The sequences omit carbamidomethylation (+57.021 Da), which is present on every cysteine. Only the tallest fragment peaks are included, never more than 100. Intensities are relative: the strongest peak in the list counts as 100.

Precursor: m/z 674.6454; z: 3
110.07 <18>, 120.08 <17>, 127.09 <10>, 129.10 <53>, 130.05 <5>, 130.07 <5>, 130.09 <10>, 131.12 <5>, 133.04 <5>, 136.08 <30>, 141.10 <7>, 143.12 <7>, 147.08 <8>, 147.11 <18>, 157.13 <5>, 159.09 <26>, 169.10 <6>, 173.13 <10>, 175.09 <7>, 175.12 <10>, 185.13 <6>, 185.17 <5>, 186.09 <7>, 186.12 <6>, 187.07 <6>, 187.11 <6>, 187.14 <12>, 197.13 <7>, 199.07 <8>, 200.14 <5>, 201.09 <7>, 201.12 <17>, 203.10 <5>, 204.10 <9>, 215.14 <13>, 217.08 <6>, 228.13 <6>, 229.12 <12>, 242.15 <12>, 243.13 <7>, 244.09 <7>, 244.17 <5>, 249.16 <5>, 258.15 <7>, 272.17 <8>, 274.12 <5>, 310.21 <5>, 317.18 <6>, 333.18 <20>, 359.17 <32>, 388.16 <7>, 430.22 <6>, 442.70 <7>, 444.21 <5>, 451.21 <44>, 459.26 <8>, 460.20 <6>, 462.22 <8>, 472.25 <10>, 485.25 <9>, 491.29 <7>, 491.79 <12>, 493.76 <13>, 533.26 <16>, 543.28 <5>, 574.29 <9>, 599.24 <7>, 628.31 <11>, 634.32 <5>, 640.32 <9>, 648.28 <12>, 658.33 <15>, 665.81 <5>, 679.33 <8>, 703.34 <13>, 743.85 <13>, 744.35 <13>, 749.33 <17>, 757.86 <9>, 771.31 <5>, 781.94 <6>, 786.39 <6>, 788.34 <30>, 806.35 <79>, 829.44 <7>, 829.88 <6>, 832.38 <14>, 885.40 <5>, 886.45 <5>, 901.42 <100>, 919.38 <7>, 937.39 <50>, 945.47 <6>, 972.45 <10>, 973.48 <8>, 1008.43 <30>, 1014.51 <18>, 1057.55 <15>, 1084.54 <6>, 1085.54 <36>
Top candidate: LCRVEQDLAMGTDAEGEK
Reliability: 0.99
Elemental formula: C81H136N24O32S2; Monoisotopic mass: 2020.9194 Da; Precursor error: -2.5 ppm; Matched intensity: 55%; Bond coverage: 14 of 17; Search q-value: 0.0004; From protein: Syntaxin-binding protein 1 (STXBP1, P61763); Measured neutral mass: 2020.914 Da
Labelled peaks: 147.11 y1; 333.18 y3; 462.22 y4; 533.26 y5; 648.28 y6; 749.33 y7; 806.35 y8; 937.39 y9; 1008.43 y10; 274.12 b2; 430.22 b3; 658.33 b5; 786.39 b6; 901.42 b7; 451.21 b7 2+; 1014.51 b8; 1085.54 b9; 543.28 b9 2+; 129.10 y1-H2O; 130.09 y1-NH3; 258.15 y2-H2O; 444.21 y4-H2O; 788.34 y8-H2O; 919.38 y9-H2O; 460.20 y9-H2O 2+; 640.32 b5-H2O; 442.70 b7-NH3 2+; 1057.55 a9; 157.13 internal-LA-CO; 185.13 internal-LA; 187.07 internal-DA; 199.07 internal-TD-H2O; 201.09 internal-AE; 201.12 internal-VE-CO; 217.08 internal-TD; 229.12 internal-VE; 244.09 internal-QD; 133.04 Imm-C(cam)

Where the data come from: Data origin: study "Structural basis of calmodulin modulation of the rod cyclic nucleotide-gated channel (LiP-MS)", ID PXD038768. Source species: Bos taurus. Sample details: material: rod outer segment membranes. Digestion: trypsin. The fragmentation method was HCD, and the measurements were made on Orbitrap Exploris 480.